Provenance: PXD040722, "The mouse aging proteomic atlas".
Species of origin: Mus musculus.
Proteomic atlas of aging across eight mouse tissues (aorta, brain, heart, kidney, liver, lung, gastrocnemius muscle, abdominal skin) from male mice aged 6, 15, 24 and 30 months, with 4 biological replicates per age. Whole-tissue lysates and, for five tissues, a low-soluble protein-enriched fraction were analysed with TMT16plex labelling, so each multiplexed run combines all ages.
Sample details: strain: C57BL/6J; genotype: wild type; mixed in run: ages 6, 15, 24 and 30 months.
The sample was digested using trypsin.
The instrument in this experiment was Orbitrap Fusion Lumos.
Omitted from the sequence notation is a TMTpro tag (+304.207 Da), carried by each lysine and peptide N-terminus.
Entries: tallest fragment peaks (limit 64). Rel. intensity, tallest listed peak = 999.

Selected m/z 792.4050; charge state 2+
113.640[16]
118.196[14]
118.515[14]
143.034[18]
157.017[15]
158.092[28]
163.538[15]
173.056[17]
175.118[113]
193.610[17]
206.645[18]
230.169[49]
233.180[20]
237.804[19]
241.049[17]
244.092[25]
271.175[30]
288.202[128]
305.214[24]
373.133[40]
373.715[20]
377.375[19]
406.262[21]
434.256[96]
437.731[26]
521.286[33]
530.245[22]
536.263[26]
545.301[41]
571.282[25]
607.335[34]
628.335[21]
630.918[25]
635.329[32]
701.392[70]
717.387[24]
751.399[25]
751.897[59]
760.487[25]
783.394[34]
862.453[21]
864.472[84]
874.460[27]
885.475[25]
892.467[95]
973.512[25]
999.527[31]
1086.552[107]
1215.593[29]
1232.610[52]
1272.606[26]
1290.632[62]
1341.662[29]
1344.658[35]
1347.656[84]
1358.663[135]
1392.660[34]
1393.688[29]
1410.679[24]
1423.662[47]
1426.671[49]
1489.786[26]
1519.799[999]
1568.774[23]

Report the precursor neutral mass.
Computed: 1582.795 Da. Method: (m/z − 1.00728) × 2.

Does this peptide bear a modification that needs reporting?
Yes. Reportable: oxidation on M7.

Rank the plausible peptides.
ESNGTVM[Oxidation]GAELR (prob. 99%)

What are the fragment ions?
m/z 158.092: y1-NH3
m/z 175.118: y1
m/z 271.175: y2-NH3
m/z 288.202: y2
m/z 305.214: cleaved tag
m/z 406.262: a1
m/z 434.256: b1
m/z 521.286: b2
m/z 545.301: y5
m/z 607.335: a3
m/z 628.335: y6-CH4SO
m/z 635.329: b3
m/z 783.394: precursor-H2O++
m/z 864.472: a6
m/z 874.460: b6-H2O
m/z 885.475: y9-CH4SO
m/z 892.467: b6
m/z 1086.552: y11-CH4SO
m/z 1232.610: b10-CH4SO
m/z 1392.660: b11-NH3

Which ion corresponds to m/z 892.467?
m/z 892.467 is identified as b6, representing the first 6 residues (ESNGTV), charge 1+.

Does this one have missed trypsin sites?
None.

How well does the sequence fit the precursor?
That is an error of +0.6 ppm, since the calculated m/z is 792.4046.

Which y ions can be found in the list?
y1, y2 and y5.